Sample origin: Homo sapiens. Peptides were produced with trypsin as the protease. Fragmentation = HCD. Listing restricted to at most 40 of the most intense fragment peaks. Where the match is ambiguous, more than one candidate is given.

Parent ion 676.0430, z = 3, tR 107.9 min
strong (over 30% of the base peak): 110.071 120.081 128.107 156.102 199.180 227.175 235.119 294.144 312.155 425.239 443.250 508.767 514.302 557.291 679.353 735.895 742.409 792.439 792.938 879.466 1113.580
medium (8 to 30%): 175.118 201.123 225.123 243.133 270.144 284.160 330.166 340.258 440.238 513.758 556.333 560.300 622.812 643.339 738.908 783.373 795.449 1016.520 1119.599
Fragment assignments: Imm-H = 110.071, a1 = 128.107, b1 = 156.102, y1 = 175.118, internal LI-CO = 199.180, internal SL = 201.123, b2-H2O = 225.123, internal LI = 227.175, internal PH = 235.119, b2 = 243.133, b3-H2O = 312.155, b3 = 330.166, internal LII = 340.258, b4-H2O = 425.239, y7++ = 440.238, b4 = 443.250, y8++ = 508.767, y4 = 514.302, b5 = 556.333, y9++ = 557.291, y10++ = 622.812, y5 = 643.339, y11++ = 679.353, y12++ = 735.895, y6 = 742.409, y13++ = 792.439, y13++ isotope = 792.938, y7 = 879.466, y8 = 1016.520, y9 = 1113.580
Sequences that fit:
- [+42.0106]-LSSLIILMPHHVEPLER (confidence 99%)
Mods: acetylation on the N-terminus | Molecular formula: C92H152N24O25S | Theoretical neutral mass: 2025.1081 Da | Precursor mass error: -0.5 ppm | Matched intensity: 85% | Backbone bonds with an ion: 14 of 16 | Protein's organism: Homo sapiens | Order taken from the database: P14-E16